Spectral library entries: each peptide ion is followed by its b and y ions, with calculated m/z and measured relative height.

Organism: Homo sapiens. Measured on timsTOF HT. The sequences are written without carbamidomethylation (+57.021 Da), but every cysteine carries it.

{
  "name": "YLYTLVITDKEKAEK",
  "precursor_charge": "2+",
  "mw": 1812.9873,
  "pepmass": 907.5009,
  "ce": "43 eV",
  "moz": [440.218,654.350,732.425,847.452,1273.736,1667.889],
  "relInt": [0.27,1.00,0.33,0.59,0.45,0.38],
  "annotation": ["b3","b5","y6","y7","y11","b14"]
}

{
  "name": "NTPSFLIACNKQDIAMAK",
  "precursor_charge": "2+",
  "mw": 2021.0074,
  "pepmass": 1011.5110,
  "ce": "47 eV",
  "moz": [349.190,420.228,533.312,547.251,648.339,660.335,773.419,776.397,844.456,904.492,1249.603,1475.771,1489.710],
  "relInt": [0.37,0.39,0.49,1.00,0.63,0.22,0.25,0.36,0.51,0.63,0.35,0.36,0.78],
  "annotation": ["y3","y4","y5","b5","y6","b6","b7","y7","b8","y8","y11","y13","b13"]
}

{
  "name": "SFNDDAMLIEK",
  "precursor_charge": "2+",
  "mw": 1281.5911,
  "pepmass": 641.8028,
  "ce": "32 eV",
  "moz": [235.108,276.155,349.151,389.239,464.178,502.324,633.364,704.401,819.428,934.455,1048.498],
  "relInt": [0.92,0.68,1.00,0.88,0.79,0.72,0.76,0.51,0.44,0.66,0.61],
  "annotation": ["b2","y2","b3","y3","b4","y4","y5","y6","y7","y8","y9"]
}

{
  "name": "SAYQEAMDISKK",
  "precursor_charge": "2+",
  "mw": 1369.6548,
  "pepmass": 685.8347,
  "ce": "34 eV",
  "moz": [322.140,450.198,475.324,579.241,721.391,792.428,896.345,921.471,1049.530],
  "relInt": [0.48,0.30,0.45,1.00,0.24,0.29,0.33,0.16,0.13],
  "annotation": ["b3","b4","y4","b5","y6","y7","b8","y8","y9"]
}

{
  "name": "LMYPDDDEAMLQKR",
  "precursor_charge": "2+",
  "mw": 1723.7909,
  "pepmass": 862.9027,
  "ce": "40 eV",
  "moz": [431.272,544.357,675.397,746.434,875.477,990.504,1105.531,1317.610,1480.674,1550.687],
  "relInt": [0.54,0.99,1.00,0.81,0.46,0.42,0.72,0.74,0.62,0.28],
  "annotation": ["y3","y4","y5","y6","y7","y8","y9","y11","y12","b13"]
}

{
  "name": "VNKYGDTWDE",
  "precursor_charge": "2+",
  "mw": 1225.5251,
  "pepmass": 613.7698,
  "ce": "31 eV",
  "moz": [342.214,505.277,550.214,562.298,778.373,885.326,964.452,1013.421],
  "relInt": [0.54,0.69,0.48,0.25,1.00,0.44,0.33,0.44],
  "annotation": ["b3","b4","y4","b5","b7","y7","b8","y8"]
}

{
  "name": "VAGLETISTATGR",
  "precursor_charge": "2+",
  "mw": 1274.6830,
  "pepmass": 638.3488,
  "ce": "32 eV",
  "moz": [333.188,341.218,404.225,470.261,505.273,592.305,705.389,806.437,935.479,1105.585],
  "relInt": [0.37,0.56,0.46,0.60,0.40,0.74,0.50,1.00,0.56,0.40],
  "annotation": ["y3","b4","y4","b5","y5","y6","y7","y8","y9","y11"]
}

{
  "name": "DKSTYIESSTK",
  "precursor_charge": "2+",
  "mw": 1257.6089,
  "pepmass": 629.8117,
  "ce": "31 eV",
  "moz": [244.129,551.267,595.272,664.351,708.356,827.415,928.462,1011.463,1015.494,1112.511],
  "relInt": [1.00,0.82,0.33,0.52,0.39,0.20,0.30,0.47,0.56,0.22],
  "annotation": ["b2","y5","b5","y6","b6","y7","y8","b9","y9","b10"]
}

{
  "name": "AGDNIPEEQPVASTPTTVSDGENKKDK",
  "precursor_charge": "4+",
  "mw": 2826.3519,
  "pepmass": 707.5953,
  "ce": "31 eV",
  "moz": [358.136,390.235,471.220,568.273,697.315,709.860,760.384,803.900,818.437,826.358,839.418,937.479,954.416,1001.508,1020.496,1119.564,1150.537,1221.575,1321.659],
  "relInt": [0.33,0.62,0.55,1.00,0.31,0.35,0.32,0.31,0.45,0.47,0.31,0.73,0.43,0.52,0.26,0.49,0.31,0.37,0.24],
  "annotation": ["b4","y3","b5","b6","b7","y13^2","y14^2","y15^2","y7","b8","y16^2","y18^2","b9","y19^2","y9","y10","b11","b12","y12"]
}

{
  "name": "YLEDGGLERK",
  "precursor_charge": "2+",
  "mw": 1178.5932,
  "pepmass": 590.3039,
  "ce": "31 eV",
  "moz": [277.155,406.197,432.257,521.224,545.341,602.362,659.383,774.410,903.453,1016.537],
  "relInt": [0.72,0.54,0.63,0.77,0.25,1.00,0.52,0.81,0.55,0.69],
  "annotation": ["b2","b3","y3","b4","y4","y5","y6","y7","y8","y9"]
}

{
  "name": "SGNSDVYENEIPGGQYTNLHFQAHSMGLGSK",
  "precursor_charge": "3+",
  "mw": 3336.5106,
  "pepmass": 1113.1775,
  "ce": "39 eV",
  "moz": [560.231,679.344,959.965,1016.987,1065.513,1095.422,1208.507,1299.626,1308.119,1524.183],
  "relInt": [0.54,0.72,0.41,0.47,1.00,0.41,0.61,0.41,0.54,0.98],
  "annotation": ["b6","y7","y17^2","y19^2","y20^2","b10","b11","y12","y24^2","b28^2"]
}

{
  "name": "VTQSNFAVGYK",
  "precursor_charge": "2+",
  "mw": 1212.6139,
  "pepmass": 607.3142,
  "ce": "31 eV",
  "moz": [367.198,466.266,537.303,677.325,684.372,748.362,798.414,847.431,885.446,1013.505,1067.516,1114.553],
  "relInt": [0.53,0.26,0.24,0.22,0.35,0.33,0.72,0.15,1.00,0.55,0.31,0.25],
  "annotation": ["y3","y4","y5","b6","y6","b7","y7","b8","y8","y9","b10","y10"]
}

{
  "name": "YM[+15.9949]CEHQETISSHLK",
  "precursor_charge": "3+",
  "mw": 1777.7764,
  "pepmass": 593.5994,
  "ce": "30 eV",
  "moz": [260.197,311.106,433.152,571.320,590.309,654.831,684.404,734.846,760.301,785.452,808.364,865.297,914.494,1179.612],
  "relInt": [0.32,0.43,1.00,0.63,0.46,0.43,0.58,0.54,0.82,0.22,0.26,0.14,0.20,0.26],
  "annotation": ["y2","b2","b6^2","y5","y10^2","y11^2","y6","y12^2","b12^2","y7","y13^2","b6","y8","y10"]
}